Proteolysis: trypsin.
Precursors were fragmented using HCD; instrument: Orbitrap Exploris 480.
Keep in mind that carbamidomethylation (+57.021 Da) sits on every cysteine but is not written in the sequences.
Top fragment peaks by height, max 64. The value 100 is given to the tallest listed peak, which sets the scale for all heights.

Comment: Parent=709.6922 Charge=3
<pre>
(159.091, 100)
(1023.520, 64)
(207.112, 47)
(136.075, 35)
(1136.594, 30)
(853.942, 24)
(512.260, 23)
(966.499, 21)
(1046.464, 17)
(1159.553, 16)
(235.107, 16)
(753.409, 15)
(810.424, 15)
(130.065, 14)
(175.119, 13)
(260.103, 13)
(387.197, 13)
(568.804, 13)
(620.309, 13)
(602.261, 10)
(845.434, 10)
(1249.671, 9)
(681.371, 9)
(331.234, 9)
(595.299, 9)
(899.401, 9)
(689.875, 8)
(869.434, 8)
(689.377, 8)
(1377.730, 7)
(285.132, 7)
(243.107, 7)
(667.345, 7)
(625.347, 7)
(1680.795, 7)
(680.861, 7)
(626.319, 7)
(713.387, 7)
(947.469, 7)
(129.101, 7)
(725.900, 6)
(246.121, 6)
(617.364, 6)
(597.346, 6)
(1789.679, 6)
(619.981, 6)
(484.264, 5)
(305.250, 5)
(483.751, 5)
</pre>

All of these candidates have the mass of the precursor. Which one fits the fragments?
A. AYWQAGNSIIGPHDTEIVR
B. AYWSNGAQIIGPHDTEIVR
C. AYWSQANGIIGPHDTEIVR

AYWSNGAQIIGPHDTEIVR, labeled B.

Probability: 0.99
Matched peaks:
y1 +R: 175.12
y5: 617.36
y7 +HD: 869.43
y8 +P: 966.50
y8²⁺: 483.75
y9 +G: 1023.52
y9²⁺: 512.26
y10 +I: 1136.59
y10²⁺: 568.80
y11 +I: 1249.67
y11²⁺: 625.35
y12 +Q: 1377.73
y12²⁺: 689.38
y14²⁺ +GA: 753.41
y15²⁺ +N: 810.42
y16²⁺ +S: 853.94
b2 +AY: 235.11
y12-NH3²⁺: 680.86
y16-NH3²⁺: 845.43
a2: 207.11
int(NGA): 243.11
immonium Y: 136.08
immonium W: 159.09
y12²⁺ iso1: 689.88